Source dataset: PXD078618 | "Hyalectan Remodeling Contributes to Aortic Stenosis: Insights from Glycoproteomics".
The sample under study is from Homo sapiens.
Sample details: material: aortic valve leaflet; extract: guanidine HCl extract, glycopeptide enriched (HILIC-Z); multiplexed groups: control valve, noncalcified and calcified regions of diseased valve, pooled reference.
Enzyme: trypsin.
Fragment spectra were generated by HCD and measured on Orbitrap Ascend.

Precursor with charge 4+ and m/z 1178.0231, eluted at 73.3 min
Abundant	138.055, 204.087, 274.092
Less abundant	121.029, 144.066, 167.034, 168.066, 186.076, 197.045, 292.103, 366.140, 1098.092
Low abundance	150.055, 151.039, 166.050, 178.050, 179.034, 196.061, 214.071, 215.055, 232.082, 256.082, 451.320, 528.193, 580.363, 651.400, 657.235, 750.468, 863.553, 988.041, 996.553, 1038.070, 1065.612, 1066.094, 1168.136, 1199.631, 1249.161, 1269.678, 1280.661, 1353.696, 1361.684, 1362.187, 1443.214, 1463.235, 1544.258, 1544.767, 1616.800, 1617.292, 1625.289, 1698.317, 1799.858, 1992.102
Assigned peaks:
* 451.320 = y(1) +K(+304.21)
* 580.363 = y(2) +E
* 651.400 = y(3) +A
* 750.468 = y(4) +V
* 863.553 = y(5) +L
* 1065.612 = y(7) +SD
* 138.055 = HexNAc fragment oxonium
* 144.066 = HexNAc fragment oxonium
* 168.066 = HexNAc-2H2O oxonium
* 186.076 = HexNAc-H2O oxonium
* 204.087 = HexNAc oxonium
* 274.092 = NeuAc-H2O oxonium
* 292.103 = NeuAc oxonium
* 366.140 = HexHexNAc oxonium
* 528.193 = Hex2HexNAc oxonium
* 657.235 = HexHexNAcNeuAc oxonium
* 996.553 = Y0^2+
* 1098.092 = Y1^2+
* 1199.631 = Y2^2+
* 1280.661 = Y3^2+
* 1361.684 = Y4^2+
* 1992.102 = Y0
* 1362.187 = Y4^2+ isotope
Best match: (+304.21)-NM(+15.99)TLFSDLVAEK(+304.21) carrying about 2717 Da of N-glycan of unsettled composition
Est. probability: 0.90
Not ruled out: none close
Observed mass: 4708.063 Da